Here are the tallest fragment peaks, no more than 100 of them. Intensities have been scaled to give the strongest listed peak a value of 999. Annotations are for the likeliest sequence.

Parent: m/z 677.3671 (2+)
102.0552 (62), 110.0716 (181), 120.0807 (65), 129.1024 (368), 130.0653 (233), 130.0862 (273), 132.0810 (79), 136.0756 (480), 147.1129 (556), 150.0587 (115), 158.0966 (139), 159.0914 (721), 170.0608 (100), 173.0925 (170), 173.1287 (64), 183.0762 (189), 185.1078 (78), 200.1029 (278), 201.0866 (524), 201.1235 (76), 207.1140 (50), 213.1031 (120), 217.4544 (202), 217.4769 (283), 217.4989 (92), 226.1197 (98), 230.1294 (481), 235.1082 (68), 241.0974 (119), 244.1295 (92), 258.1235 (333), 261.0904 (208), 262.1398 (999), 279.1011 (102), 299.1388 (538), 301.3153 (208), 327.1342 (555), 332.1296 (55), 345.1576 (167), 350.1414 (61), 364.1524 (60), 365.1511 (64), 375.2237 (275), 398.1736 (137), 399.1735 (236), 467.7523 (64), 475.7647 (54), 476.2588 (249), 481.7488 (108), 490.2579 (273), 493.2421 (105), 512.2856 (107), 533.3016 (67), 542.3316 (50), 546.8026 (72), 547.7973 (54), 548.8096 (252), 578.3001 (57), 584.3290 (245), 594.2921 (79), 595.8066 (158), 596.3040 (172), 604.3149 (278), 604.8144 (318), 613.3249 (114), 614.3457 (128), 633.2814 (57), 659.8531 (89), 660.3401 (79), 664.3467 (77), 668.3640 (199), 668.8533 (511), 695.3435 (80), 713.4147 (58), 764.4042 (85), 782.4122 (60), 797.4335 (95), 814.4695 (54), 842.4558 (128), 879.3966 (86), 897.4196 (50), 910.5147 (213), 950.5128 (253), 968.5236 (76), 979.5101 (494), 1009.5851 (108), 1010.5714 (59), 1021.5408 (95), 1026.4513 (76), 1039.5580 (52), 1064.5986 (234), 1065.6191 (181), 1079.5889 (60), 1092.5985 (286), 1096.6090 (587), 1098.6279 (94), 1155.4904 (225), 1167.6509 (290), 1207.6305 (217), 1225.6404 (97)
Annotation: 262.1398 y2; 159.0914 imm(W); 1096.6090 y9; 147.1129 y1; 668.8533 precursor-NH3(2+); 979.5101 b8; 230.1294 a2; 129.1024 y1-H2O; 258.1235 b2; 604.8144 b10(2+) isotope; 1167.6509 y10; 1092.5985 b9; 604.3149 b10(2+); 375.2237 y3; 490.2579 b8(2+); 130.0862 y1-NH3; 548.8096 y9(2+); 584.3290 y10(2+); 1064.5986 a9; 1207.6305 b10; 910.5147 y7; 668.3640 precursor-H2O(2+); 110.0716 imm(H); 596.3040 b10-NH3(2+) isotope; 345.1576 b3; 595.8066 b10-NH3(2+); 842.4558 b7; 481.7488 b8-NH3(2+); 1009.5851 y8; 512.2856 y4; 797.4335 y6; 244.1295 y2-H2O; 546.8026 b9(2+); 102.0552 imm(E); 1079.5889 y9-NH3; 713.4147 b6
Putative peptide: WASVLREHIDK - almost certain, 99%
Mods: none
Formula: C61H96N18O17
Calculated monoisotopic mass: 1352.7201 Da
Mass error: -0.3 ppm
Share of listed intensity explained: 53%
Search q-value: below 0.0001
Observed mass: 1352.720 Da
Residues the ladder does not order: none

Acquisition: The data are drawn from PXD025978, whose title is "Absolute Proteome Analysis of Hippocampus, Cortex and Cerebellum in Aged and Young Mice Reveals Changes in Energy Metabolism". The sample comes from Mus musculus. Sample details: strain: C57BL/10J; extract: SDS lysate, MED FASP LysC and trypsin digest. The peptides result from digestion with trypsin. Mass spectrometer Q Exactive HF, fragmentation HCD.